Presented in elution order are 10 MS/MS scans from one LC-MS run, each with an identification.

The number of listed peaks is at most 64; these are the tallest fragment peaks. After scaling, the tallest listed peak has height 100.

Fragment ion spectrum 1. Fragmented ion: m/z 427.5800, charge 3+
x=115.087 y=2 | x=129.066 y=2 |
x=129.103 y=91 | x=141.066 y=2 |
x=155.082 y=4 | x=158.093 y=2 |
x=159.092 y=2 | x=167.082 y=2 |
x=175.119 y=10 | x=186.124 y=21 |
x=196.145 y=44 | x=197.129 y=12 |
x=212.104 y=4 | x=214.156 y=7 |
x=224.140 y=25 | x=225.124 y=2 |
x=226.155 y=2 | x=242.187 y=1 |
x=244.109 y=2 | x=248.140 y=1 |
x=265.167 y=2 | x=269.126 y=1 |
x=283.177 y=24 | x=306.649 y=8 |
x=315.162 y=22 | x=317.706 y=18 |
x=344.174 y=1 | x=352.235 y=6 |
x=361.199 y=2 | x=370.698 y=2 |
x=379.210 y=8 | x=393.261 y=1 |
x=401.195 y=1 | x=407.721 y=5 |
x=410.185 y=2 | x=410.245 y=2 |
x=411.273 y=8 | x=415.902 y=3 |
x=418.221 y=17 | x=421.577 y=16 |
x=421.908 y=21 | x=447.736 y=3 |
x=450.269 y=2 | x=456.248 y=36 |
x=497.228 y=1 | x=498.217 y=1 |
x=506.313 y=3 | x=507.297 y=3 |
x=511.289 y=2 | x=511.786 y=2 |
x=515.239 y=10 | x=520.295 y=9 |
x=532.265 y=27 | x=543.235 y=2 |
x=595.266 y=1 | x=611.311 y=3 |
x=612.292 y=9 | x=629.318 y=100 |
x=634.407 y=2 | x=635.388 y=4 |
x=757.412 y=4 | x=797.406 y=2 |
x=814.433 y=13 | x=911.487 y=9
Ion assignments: 175.119 y1 | 361.199 y2 | 418.221 y3 | 532.265 y4 | 629.318 y5 | 315.162 y5++ | 757.412 y6 | 379.210 y6++ | 814.433 y7 | 407.721 y7++ | 911.487 y8 | 456.248 y8++ | 520.295 y9++ | 158.093 y1-NH3 | 344.174 y2-NH3 | 401.195 y3-NH3 | 515.239 y4-NH3 | 612.292 y5-NH3 | 306.649 y5-NH3++ | 370.698 y6-NH3++ | 797.406 y7-NH3 | 447.736 y8-NH3++ | 511.786 y9-NH3++ | 224.140 b2-H2O | 225.124 b2-NH3 | 352.235 b3-H2O | 450.269 b4-NH3 | 506.313 b5-H2O | 507.297 b5-NH3 | 634.407 b6-H2O | 635.388 b6-NH3 | 317.706 b6-H2O++ | 214.156 a2 | 421.577 prec-H2O+++ | 421.908 prec-NH3+++ | 155.082 internal PG | 186.124 internal GK | 212.104 internal PN | 226.155 internal KP | 242.187 internal LK | 244.109 internal GW | 269.126 internal PNG | 283.177 internal KPG | 411.273 internal KPGK | 159.092 imm(W)
First choice: QLKPGKPNGWR
How sure: 99%
Formula: C58H93N19O14
Intensity explained: 73%
Protein: ADP-ribosylhydrolase ARH1 (ADPRH, P54922)

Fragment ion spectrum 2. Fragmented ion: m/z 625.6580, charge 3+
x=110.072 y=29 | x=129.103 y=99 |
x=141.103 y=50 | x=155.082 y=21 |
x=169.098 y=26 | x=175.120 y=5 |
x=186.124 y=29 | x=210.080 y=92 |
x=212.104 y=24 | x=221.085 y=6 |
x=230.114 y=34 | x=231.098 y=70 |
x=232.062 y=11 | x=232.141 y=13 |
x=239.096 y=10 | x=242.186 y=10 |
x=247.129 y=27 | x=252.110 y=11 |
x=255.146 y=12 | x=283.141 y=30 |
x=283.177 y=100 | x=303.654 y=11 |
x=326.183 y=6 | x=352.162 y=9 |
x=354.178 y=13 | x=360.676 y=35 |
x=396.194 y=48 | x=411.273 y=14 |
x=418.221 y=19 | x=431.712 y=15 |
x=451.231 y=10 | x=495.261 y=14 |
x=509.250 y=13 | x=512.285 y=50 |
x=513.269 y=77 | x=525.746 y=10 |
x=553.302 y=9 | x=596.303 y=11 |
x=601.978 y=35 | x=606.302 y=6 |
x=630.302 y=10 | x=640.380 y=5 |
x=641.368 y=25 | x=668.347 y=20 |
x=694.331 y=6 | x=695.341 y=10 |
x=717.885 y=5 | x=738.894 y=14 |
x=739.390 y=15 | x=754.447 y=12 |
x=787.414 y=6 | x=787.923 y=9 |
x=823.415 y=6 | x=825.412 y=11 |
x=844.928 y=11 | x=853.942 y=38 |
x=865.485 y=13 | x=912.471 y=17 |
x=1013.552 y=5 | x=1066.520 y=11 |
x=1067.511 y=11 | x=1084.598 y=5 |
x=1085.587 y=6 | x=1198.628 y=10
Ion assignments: 231.098 y2 | 513.269 y5 | 641.368 y6 | 754.447 y7 | 1013.552 y9 | 1198.628 y11 | 668.347 y12++ | 717.885 y13++ | 853.942 y17++ | 601.978 y18+++ | 169.098 b2 | 283.141 b4 | 354.178 b5 | 396.194 b9++ | 431.712 b10++ | 865.485 y8-NH3 | 844.928 y17-H2O++ | 141.103 a2 | 255.146 a4 | 326.183 a5 | 212.104 internal PGG | 283.177 internal KPG | 411.273 internal KPGK | 110.072 imm(H)
First choice: APGGASVHNAMQLKPGKPN(deam)
How sure: 95%
Formula: C80H131N25O25S
Intensity explained: 49%
Protein: ADP-ribosylhydrolase ARH1 (ADPRH, P54922)

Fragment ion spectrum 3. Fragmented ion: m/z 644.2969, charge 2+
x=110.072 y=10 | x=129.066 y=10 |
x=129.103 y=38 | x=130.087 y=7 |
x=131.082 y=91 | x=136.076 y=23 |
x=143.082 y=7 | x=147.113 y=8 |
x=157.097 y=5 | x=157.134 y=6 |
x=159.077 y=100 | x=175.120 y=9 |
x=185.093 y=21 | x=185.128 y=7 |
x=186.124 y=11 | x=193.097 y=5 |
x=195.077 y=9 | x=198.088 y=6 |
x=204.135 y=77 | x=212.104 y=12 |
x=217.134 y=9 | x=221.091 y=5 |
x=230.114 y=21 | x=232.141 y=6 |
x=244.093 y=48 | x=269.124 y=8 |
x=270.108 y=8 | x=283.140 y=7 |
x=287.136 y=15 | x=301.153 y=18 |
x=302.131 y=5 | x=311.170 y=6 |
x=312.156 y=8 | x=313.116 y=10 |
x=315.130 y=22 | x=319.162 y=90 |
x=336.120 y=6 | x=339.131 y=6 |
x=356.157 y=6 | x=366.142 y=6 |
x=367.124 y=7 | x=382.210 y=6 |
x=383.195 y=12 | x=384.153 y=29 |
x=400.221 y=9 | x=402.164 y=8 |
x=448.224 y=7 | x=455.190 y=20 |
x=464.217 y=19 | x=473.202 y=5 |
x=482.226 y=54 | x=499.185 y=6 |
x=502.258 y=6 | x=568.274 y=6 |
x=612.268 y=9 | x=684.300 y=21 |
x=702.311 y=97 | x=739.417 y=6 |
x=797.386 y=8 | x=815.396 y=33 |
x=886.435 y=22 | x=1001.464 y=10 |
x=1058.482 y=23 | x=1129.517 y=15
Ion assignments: 147.113 y1 | 204.135 y2 | 319.162 y3 | 482.226 y4 | 702.311 y6 | 815.396 y7 | 886.435 y8 | 1001.464 y9 | 1058.482 y10 | 1129.517 y11 | 159.077 b2 | 230.114 b3 | 287.136 b4 | 402.164 b5 | 473.202 b6 | 129.103 y1-H2O | 130.087 y1-NH3 | 186.124 y2-H2O | 301.153 y3-H2O | 464.217 y4-H2O | 212.104 b3-H2O | 269.124 b4-H2O | 384.153 b5-H2O | 455.190 b6-H2O | 568.274 b7-H2O | 131.082 a2 | 129.066 internal AG | 143.082 internal AA | 157.134 internal AL-CO | 185.128 internal AL | 193.097 internal GY-CO | 221.091 internal GY | 244.093 internal AGD | 315.130 internal AAGD | 336.120 internal YN(deam)G | 499.185 internal GYYN(deam) | 136.076 imm(Y)
First choice: SAAGDALGYYN(deam)GK
How sure: 99%
Formula: C56H82N14O21
Intensity explained: 81%
Protein: ADP-ribosylhydrolase ARH1 (ADPRH, P54922)

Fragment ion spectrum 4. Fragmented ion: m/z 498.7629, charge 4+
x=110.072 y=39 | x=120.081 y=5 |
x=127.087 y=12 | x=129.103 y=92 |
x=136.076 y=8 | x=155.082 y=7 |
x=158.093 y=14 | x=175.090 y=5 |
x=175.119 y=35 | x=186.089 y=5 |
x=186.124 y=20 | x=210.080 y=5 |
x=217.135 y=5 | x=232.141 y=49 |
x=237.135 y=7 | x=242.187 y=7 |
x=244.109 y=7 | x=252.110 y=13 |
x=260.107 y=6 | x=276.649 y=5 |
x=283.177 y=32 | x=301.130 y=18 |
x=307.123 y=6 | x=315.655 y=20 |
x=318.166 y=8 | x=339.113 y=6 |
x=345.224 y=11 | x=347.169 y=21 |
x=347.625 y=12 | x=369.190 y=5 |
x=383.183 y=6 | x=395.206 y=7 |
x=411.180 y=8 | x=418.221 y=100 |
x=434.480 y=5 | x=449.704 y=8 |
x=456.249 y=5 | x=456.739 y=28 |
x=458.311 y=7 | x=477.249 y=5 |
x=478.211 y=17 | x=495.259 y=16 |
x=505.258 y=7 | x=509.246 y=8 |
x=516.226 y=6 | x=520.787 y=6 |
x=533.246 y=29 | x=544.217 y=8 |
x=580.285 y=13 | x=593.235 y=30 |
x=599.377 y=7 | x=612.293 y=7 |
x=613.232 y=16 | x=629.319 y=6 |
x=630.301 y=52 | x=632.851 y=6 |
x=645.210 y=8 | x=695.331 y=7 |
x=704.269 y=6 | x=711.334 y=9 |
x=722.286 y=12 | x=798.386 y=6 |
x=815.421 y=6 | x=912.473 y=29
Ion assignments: 175.119 y1 | 418.221 y3 | 533.246 y4 | 630.301 y5 | 315.655 y5++ | 815.421 y7 | 912.473 y8 | 456.739 y8++ | 520.787 y9++ | 434.480 y15++++ | 395.206 b4 | 509.246 b5 | 580.285 b6 | 711.334 b7 | 158.093 y1-NH3 | 516.226 y4-NH3 | 798.386 y7-NH3 | 632.851 y11-NH3++ | 127.087 internal PG-CO | 155.082 internal PG | 186.089 internal NA | 186.124 internal GK | 237.135 internal VH | 242.187 internal LK | 244.109 internal GW | 252.110 internal HN | 260.107 internal MQ | 283.177 internal KPG | 495.259 internal PGKPN(deam) | 110.072 imm(H)
First choice: ASVHNAMQLKPGKPN(deam)GWR
How sure: 99%
Formula: C87H138N28O24S
Intensity explained: 56%
Protein: ADP-ribosylhydrolase ARH1 (ADPRH, P54922)

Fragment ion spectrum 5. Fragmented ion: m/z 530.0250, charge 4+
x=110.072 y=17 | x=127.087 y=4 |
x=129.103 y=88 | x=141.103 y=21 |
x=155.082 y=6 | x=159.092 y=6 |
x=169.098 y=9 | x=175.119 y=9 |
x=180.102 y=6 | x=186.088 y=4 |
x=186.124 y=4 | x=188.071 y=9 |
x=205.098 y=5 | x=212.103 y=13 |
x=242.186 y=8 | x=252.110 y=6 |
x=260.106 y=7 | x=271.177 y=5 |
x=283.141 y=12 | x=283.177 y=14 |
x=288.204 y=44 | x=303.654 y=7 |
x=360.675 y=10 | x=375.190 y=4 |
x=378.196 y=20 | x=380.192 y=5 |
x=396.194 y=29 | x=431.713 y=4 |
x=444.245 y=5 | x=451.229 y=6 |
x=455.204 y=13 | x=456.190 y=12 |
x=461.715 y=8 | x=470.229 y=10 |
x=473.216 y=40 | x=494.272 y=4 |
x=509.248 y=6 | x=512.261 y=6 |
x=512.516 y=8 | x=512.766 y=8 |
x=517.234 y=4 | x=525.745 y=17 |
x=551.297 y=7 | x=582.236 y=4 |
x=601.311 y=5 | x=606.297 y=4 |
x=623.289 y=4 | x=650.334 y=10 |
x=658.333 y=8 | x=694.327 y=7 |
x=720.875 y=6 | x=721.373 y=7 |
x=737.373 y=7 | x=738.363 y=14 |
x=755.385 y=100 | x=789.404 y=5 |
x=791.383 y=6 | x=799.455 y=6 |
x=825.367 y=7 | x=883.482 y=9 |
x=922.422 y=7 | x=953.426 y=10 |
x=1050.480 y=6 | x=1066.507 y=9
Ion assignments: 205.098 y1 | 473.216 y4 | 601.311 y5 | 658.333 y6 | 755.385 y7 | 378.196 y7++ | 883.482 y8 | 720.875 y13++ | 789.404 y14++ | 650.334 y19+++ | 512.261 y20++++ | 169.098 b2 | 283.141 b4 | 791.383 b9 | 396.194 b9++ | 431.713 b10++ | 455.204 y4-H2O | 456.190 y4-NH3 | 738.363 y7-NH3 | 721.373 b15-H2O++ | 141.103 a2 | 127.087 internal PG-CO | 155.082 internal PG | 186.088 internal NA | 186.124 internal GK | 212.103 internal PN | 242.186 internal LK | 252.110 internal HN | 260.106 internal MQ | 283.177 internal KPG | 494.272 internal PGKPN | 551.297 internal PGKPNG | 110.072 imm(H) | 159.092 imm(W) | 512.516 y20++++ M+1 | 512.766 y20++++ M+2
First choice: APGGASVHNAMQLKPGKPNGW
How sure: 99%
Formula: C93H145N29O26S
Intensity explained: 59%
Protein: ADP-ribosylhydrolase ARH1 (ADPRH, P54922)

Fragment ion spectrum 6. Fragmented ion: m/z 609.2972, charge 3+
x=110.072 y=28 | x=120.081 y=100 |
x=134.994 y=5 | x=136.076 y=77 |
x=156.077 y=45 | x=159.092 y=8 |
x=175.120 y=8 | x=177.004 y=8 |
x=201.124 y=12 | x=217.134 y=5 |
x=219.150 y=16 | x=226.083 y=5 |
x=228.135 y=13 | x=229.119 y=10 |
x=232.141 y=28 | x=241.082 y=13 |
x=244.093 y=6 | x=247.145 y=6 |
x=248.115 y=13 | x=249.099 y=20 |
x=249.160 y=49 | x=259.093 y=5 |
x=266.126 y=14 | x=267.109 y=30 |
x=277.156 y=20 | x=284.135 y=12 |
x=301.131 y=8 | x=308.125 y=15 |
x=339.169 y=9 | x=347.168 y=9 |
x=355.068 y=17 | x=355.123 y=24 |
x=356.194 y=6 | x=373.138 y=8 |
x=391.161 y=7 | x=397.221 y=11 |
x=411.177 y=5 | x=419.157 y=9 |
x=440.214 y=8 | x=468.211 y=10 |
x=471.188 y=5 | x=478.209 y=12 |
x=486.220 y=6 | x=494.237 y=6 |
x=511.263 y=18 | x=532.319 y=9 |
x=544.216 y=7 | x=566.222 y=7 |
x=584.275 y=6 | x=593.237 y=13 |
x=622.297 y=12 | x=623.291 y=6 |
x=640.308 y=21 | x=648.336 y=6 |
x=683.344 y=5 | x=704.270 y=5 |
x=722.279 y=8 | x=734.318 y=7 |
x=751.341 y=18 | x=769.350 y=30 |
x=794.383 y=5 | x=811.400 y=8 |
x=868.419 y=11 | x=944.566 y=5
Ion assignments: 156.077 y1 | 284.135 y2 | 397.221 y3 | 511.263 y4 | 640.308 y5 | 769.350 y6 | 868.419 y7 | 277.156 b2 | 648.336 b6 | 811.400 b7 | 266.126 y2-H2O | 267.109 y2-NH3 | 494.237 y4-NH3 | 622.297 y5-H2O | 751.341 y6-H2O | 249.160 a2 | 201.124 internal VE-CO | 219.150 internal FV-CO | 226.083 internal EN-H2O | 228.135 internal VQ | 229.119 internal VE | 241.082 internal EE-H2O | 244.093 internal EN | 247.145 internal FV | 259.093 internal EE | 308.125 internal SGY | 356.194 internal NLQ | 373.138 internal EEN | 486.220 internal EENL | 110.072 imm(H) | 120.081 imm(F) | 136.076 imm(Y)
First choice: YIVQSGYFVEENLQH
How sure: 99%
Formula: C84H120N20O26
Intensity explained: 68%
Protein: ADP-ribosylhydrolase ARH1 (ADPRH, P54922)

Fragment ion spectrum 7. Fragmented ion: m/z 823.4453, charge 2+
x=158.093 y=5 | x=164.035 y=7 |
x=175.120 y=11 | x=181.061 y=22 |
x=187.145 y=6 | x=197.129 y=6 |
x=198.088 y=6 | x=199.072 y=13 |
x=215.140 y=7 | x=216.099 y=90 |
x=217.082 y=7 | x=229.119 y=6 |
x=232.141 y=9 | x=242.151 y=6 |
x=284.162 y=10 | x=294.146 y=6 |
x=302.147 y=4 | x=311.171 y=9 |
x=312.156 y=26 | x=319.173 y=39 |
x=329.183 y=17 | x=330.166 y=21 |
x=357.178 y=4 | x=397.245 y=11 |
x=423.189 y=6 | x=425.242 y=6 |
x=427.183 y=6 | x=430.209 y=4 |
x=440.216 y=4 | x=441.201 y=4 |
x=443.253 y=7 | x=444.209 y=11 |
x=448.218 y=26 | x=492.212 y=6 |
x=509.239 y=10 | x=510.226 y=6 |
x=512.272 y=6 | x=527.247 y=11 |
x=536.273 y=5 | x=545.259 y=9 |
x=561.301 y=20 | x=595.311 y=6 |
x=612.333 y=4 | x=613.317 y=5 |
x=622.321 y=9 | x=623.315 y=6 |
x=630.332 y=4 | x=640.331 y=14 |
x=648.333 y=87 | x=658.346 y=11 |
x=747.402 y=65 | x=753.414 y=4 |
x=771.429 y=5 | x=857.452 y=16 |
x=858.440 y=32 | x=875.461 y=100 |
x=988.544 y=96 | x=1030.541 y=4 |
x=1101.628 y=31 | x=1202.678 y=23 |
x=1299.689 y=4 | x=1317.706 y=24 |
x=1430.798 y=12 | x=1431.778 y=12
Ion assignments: 175.120 y1 | 232.141 y2 | 319.173 y3 | 448.218 y4 | 561.301 y5 | 648.333 y6 | 747.402 y7 | 875.461 y8 | 988.544 y9 | 1101.628 y10 | 1202.678 y11 | 1317.706 y12 | 1430.798 y13 | 216.099 b2 | 329.183 b3 | 444.209 b4 | 545.259 b5 | 658.346 b6 | 771.429 b7 | 158.093 y1-NH3 | 302.147 y3-NH3 | 430.209 y4-H2O | 857.452 y8-H2O | 858.440 y8-NH3 | 1299.689 y12-H2O | 198.088 b2-H2O | 199.072 b2-NH3 | 311.171 b3-H2O | 312.156 b3-NH3 | 427.183 b4-NH3 | 527.247 b5-H2O | 640.331 b6-H2O | 753.414 b7-H2O | 187.145 internal TL-CO | 197.129 internal TL-H2O | 215.140 internal TL | 217.082 internal DT | 229.119 internal LD | 242.151 internal QL | 330.166 internal LDT | 357.178 internal QLD | 443.253 internal LDTL
First choice: SQLDTLIQVSIESGR
How sure: 99%
Formula: C69H120N20O26
Intensity explained: 85%
Protein: ADP-ribosylhydrolase ARH1 (ADPRH, P54922)

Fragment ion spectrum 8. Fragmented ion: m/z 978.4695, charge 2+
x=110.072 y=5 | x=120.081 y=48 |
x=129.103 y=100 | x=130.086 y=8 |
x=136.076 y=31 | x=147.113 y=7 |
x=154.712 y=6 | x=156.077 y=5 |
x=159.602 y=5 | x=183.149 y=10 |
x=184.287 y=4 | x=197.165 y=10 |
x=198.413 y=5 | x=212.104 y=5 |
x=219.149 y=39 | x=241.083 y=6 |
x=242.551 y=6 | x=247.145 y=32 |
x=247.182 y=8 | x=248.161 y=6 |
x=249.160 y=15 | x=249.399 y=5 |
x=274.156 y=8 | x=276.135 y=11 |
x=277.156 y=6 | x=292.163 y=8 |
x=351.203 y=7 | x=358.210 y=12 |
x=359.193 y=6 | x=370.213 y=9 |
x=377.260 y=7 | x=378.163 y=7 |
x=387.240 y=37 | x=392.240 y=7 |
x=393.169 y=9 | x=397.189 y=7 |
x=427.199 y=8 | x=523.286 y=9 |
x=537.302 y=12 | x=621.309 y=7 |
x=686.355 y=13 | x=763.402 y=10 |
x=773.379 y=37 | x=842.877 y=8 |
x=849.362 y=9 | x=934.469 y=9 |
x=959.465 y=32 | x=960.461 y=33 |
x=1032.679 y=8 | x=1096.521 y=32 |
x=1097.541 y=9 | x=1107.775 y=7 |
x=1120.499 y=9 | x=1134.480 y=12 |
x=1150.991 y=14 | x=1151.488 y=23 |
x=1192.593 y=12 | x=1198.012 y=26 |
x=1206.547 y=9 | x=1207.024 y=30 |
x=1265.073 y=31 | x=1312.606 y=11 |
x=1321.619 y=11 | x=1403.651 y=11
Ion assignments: 147.113 y1 | 248.161 y2 | 523.286 y4 | 686.355 y5 | 773.379 y6 | 959.465 y7 | 1096.521 y8 | 247.145 b2 | 129.103 y1-H2O | 130.086 y1-NH3 | 358.210 y3-H2O | 359.193 y3-NH3 | 219.149 a2 | 110.072 imm(H) | 120.081 imm(F) | 136.076 imm(Y) | 960.461 y7 M+1
First choice: FVEENLQHWSYFQTK
How sure: 99%
Formula: C92H126N22O26
Intensity explained: 47%
Protein: ADP-ribosylhydrolase ARH1 (ADPRH, P54922)

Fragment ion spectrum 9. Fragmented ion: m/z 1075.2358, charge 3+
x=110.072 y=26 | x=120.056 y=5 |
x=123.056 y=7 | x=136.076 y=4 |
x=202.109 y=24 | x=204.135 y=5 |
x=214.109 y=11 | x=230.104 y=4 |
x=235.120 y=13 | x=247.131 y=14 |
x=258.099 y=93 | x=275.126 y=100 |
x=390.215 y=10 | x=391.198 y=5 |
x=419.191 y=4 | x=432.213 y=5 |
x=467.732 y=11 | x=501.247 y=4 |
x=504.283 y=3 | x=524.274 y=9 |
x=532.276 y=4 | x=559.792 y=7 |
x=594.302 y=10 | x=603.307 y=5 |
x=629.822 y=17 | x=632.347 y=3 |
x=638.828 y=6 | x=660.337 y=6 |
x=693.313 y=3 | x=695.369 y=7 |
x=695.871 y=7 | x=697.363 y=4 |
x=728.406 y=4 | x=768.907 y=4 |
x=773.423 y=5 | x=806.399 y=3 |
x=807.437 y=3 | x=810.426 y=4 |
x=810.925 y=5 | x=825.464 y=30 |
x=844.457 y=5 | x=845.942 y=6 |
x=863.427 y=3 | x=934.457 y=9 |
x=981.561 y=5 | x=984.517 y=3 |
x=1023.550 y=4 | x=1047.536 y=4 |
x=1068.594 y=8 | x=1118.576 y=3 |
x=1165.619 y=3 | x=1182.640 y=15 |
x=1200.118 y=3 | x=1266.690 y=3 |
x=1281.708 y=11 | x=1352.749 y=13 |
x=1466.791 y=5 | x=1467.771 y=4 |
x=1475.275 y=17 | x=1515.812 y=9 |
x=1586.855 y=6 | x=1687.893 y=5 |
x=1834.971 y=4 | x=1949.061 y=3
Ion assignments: 204.135 y2 | 390.215 y3 | 728.406 y6 | 825.464 y7 | 981.561 y8 | 1068.594 y9 | 1182.640 y10 | 1281.708 y11 | 1352.749 y12 | 1515.812 y13 | 1586.855 y14 | 1687.893 y15 | 844.457 y15++ | 1834.971 y16 | 275.126 b2 | 693.313 b6 | 806.399 b7 | 432.213 b8++ | 934.457 b9 | 467.732 b9++ | 1047.536 b10 | 524.274 b10++ | 1118.576 b11 | 559.792 b11++ | 603.307 b12++ | 638.828 b13++ | 695.369 b14++ | 768.907 b15++ | 1200.118 b23++ | 501.247 y4-NH3 | 1165.619 y10-NH3 | 632.347 y11-H2O++ | 594.302 b12-H2O++ | 629.822 b13-H2O++ | 810.426 b16-H2O++ | 845.942 b17-H2O++ | 247.131 a2 | 235.120 internal HP | 391.198 internal GYLG | 419.191 internal PTGY | 532.276 internal PTGYL | 110.072 imm(H) | 136.076 imm(Y) | 695.871 b14++ M+1 | 810.925 b16-H2O++ M+1
First choice: HHPTGYLGALASALFTAYAVNSRPPLQWGK
How sure: 99%
Formula: C150H223N41O39
Intensity explained: 68%
Protein: ADP-ribosylhydrolase ARH1 (ADPRH, P54922)

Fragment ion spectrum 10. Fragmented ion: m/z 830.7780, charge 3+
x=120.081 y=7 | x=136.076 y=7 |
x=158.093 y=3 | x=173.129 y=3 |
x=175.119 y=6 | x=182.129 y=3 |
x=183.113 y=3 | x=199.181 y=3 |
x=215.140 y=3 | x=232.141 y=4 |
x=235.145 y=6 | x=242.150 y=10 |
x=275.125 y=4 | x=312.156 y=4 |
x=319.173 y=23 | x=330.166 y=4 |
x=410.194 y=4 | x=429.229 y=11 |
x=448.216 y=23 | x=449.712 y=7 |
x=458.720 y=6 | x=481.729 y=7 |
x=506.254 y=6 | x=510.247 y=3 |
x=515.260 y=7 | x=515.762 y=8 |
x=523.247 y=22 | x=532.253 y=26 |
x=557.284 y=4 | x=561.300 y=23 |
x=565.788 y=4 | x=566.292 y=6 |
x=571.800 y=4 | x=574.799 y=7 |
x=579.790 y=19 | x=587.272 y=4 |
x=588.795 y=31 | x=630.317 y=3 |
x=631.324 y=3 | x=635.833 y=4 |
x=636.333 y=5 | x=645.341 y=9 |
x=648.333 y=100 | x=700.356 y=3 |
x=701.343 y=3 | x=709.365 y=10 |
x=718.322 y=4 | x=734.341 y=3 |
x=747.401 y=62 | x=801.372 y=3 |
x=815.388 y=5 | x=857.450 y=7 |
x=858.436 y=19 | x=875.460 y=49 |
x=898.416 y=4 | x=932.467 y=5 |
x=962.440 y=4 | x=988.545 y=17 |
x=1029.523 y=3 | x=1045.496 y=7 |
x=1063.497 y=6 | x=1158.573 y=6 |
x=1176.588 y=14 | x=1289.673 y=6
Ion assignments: 175.119 y1 | 232.141 y2 | 319.173 y3 | 448.216 y4 | 561.300 y5 | 648.333 y6 | 747.401 y7 | 875.460 y8 | 988.545 y9 | 158.093 y1-NH3 | 630.317 y6-H2O | 857.450 y8-H2O | 858.436 y8-NH3 | 429.229 y8-H2O++ | 635.833 b11-H2O++ | 215.140 internal TL | 242.150 internal QL | 275.125 internal HH | 312.156 internal LDT-H2O | 330.166 internal LDT | 587.272 internal PHHSQ | 700.356 internal PHHSQL | 120.081 imm(F) | 636.333 b11-H2O++ M+1
First choice: GLRFPHHSQLDTLIQVSIESGR
How sure: 90%
Formula: C109H176N34O33
Intensity explained: 58%
Protein: ADP-ribosylhydrolase ARH1 (ADPRH, P54922)

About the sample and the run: Sample from Homo sapiens. Precursor fragmentation: HCD.